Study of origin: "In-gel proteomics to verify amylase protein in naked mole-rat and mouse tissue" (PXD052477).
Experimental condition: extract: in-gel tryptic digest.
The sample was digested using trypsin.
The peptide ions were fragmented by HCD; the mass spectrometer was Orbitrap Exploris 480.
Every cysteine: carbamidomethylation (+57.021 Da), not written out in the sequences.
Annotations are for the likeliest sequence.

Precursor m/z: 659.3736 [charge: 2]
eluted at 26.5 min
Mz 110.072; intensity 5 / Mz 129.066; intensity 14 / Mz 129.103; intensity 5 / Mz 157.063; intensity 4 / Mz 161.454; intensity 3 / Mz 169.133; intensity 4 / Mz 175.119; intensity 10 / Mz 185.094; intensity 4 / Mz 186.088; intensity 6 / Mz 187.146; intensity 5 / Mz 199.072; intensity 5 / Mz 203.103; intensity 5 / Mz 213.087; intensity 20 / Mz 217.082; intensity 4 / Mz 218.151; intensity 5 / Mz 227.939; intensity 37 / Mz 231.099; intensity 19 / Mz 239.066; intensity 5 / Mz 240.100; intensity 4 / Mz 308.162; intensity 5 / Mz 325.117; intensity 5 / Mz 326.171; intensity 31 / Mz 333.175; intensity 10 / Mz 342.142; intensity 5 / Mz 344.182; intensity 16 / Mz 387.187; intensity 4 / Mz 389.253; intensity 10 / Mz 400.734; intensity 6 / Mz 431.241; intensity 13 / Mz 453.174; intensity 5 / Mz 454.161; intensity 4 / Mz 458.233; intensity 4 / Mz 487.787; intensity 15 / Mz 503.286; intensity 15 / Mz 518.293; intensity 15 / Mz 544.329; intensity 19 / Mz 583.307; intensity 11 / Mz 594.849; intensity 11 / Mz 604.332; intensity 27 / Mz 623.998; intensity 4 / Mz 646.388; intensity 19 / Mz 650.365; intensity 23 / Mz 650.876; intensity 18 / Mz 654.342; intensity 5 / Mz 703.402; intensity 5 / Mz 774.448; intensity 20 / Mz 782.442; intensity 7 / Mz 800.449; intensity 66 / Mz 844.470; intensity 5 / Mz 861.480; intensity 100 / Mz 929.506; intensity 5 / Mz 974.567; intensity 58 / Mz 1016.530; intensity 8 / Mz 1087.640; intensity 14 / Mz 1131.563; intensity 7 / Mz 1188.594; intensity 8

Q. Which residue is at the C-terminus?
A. Arginine, written R.

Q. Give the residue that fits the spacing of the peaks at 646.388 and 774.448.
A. Gap of 128.060 observed, consistent with residue mass 128.059 for glutamine (Q).

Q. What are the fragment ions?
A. y7 = 861.480; b7 = 800.449; y8 = 974.567; b3-18 = 326.171; p-18^2 = 650.365; y6 = 774.448; b2-18 = 213.087; y5 = 646.388; y9^2 = 544.329; b2 = 231.099; b3 = 344.182; y4 = 518.293; y8^2 = 487.787; y9 = 1087.640; y7^2 = 431.241; y10^2 = 594.849; y3 = 389.253; y1 = 175.119; b7-18 = 782.442; b7^2 = 400.734; a2 = 203.103; b6-18 = 654.342; b8 = 929.506

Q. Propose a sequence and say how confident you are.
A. ETILSQKETIR
Confidence in the match: high